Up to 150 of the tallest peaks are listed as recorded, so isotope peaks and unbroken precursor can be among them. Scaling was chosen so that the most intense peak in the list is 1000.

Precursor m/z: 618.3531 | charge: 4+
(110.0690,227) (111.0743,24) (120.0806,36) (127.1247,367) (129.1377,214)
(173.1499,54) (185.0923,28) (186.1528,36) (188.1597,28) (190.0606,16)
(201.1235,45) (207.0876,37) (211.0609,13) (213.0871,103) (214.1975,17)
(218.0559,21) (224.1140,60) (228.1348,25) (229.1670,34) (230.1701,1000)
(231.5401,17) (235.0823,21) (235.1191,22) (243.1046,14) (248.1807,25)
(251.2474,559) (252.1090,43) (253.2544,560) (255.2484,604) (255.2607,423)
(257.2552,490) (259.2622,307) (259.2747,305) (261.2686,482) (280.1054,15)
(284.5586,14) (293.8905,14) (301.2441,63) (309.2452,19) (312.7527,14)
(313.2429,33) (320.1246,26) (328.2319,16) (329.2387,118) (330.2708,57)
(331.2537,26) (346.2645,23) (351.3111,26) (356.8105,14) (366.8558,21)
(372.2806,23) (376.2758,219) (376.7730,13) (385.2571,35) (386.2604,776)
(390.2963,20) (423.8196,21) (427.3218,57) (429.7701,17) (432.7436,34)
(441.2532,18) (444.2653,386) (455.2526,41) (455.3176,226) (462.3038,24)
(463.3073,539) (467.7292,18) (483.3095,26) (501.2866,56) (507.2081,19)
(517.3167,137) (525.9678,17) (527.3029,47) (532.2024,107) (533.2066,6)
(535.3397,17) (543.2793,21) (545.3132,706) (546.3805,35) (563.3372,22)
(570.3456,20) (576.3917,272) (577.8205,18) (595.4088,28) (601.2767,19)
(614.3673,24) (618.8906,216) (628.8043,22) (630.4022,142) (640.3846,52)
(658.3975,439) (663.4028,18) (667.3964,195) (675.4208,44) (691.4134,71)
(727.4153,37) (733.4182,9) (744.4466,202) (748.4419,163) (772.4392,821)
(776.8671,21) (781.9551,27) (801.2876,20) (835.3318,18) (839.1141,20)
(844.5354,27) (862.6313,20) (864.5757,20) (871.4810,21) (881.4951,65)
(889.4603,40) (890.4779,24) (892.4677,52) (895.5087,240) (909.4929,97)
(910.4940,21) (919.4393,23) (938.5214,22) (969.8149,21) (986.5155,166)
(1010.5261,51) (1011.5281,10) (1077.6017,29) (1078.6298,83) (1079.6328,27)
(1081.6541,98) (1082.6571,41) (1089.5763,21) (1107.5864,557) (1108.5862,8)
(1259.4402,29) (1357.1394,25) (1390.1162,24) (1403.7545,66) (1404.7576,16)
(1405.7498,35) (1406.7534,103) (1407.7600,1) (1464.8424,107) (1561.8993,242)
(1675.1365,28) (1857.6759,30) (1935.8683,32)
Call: [+229.1629]-VDTINHPK[+229.1629]PDFGDISK[+229.1629] (confident, 99%)
Modifications: a TMT 6/10/11-plex tag on the N-terminus, a TMT 6/10/11-plex tag on K8 and a TMT 6/10/11-plex tag on K16
Elemental formula: C103[13C]12H183N24[15N]3O32
Monoisotopic mass: 2469.3836 Da
Precursor mass error: -0.1 ppm
Bonds covered: 15 of 15
Protein's organism: Mytilus galloprovincialis
Precursor neutral mass: 2469.383 Da
Matched peaks: imm H at 110.0690, imm F at 120.0806, reporter at 127.1247, reporter at 129.1377, PD-CO internal at 185.0923, IS internal at 201.1235, PD internal at 213.0871, NH-CO internal at 224.1140, IN internal at 228.1348, intact tag at 230.1701, HP internal at 235.1191, NH internal at 252.1090, a1+ at 301.2441, DFG internal at 320.1246, b1+ at 329.2387, y1+ at 376.2758, PK[+229.1629]-CO internal at 427.3218, b2+ at 444.2653, b6++ at 455.2526, PK[+229.1629] internal at 455.3176, y2+ at 463.3073, a3+ at 517.3167, b10+++ at 525.9678, b3-H2O+ at 527.3029, PDFGD internal at 532.2024, PDFGD internal 13C at 533.2066, b3+ at 545.3132, K[+229.1629]PD internal at 570.3456, y3+ at 576.3917, a4+ at 630.4022, b4-H2O+ at 640.3846, b4+ at 658.3975, PK[+229.1629]PD internal at 667.3964, y4+ at 691.4134, a5+ at 744.4466, y5+ at 748.4419, b5+ at 772.4392, PK[+229.1629]PDFG internal at 871.4810, b12-H2O++ at 881.4951, b6-NH3+ at 892.4677, y6+ at 895.5087, b6+ at 909.4929, b6+ 13C at 910.4940, y7+ at 1010.5261, y7+ 13C at 1011.5281, y8-H2O+ at 1089.5763, y8+ at 1107.5864, y8+ 13C at 1108.5862, y9+ at 1464.8424, y10+ at 1561.8993

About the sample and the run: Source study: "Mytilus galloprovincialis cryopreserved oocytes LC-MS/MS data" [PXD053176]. Organism of origin: Mytilus galloprovincialis. Sample details: material: oocytes; multiplexed conditions: seawater control, DMSO 1.5 M, ethylene glycol 1.5 M, each cryoprotectant with flash freezing or monitored slow freezing; fraction: 6. Cleavage enzyme: trypsin. The mass spectrometer was LTQ Orbitrap Elite.